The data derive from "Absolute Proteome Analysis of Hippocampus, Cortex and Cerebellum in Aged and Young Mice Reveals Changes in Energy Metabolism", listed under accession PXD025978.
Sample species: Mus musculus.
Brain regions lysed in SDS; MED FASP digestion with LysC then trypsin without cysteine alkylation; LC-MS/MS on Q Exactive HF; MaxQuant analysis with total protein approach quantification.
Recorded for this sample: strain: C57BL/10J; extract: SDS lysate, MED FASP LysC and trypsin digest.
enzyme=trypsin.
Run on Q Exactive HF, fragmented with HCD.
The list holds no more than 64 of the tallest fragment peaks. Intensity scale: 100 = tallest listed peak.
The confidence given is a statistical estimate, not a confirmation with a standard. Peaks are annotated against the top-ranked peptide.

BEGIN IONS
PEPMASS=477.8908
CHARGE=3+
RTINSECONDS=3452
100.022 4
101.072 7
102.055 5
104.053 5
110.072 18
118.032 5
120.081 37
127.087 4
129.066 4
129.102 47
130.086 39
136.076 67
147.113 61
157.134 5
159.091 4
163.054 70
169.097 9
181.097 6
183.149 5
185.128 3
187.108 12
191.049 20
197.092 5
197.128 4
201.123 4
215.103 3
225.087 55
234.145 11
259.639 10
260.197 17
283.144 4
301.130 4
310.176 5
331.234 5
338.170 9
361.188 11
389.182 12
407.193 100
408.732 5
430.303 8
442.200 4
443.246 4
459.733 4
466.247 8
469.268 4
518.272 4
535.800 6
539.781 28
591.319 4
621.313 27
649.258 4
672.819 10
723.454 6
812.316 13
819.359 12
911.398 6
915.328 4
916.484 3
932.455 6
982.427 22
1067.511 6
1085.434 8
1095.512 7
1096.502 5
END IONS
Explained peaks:
| m/z | ion |
|---|---|
| 120.08 | F immonium |
| 129.10 | y1-H2O |
| 130.09 | y1-NH3 |
| 136.08 | Y immonium |
| 147.11 | y1 |
| 157.13 | AL-CO internal |
| 163.05 | a2 |
| 185.13 | AL internal |
| 187.11 | DV-CO internal |
| 191.05 | b2 |
| 215.10 | DV internal |
| 260.20 | y2 |
| 331.23 | y3 |
| 408.73 | y7++ |
| 430.30 | y4 |
| 466.25 | y8++ |
| 539.78 | y9++ |
| 621.31 | y10++ |
| 672.82 | y11++ |
Top candidate: SCYFDRDDVALK (confident, 99%)
Mods: none
Elemental formula: C62H94N16O21S
Backbone bonds with an ion: 9 of 11
From protein: Ferritin heavy chain (Fth1, P09528)
Protein positions: 39-50
Taxon: Mus musculus
Termini: one end was not made by the enzyme
Residues whose order the peaks leave open: R6-D8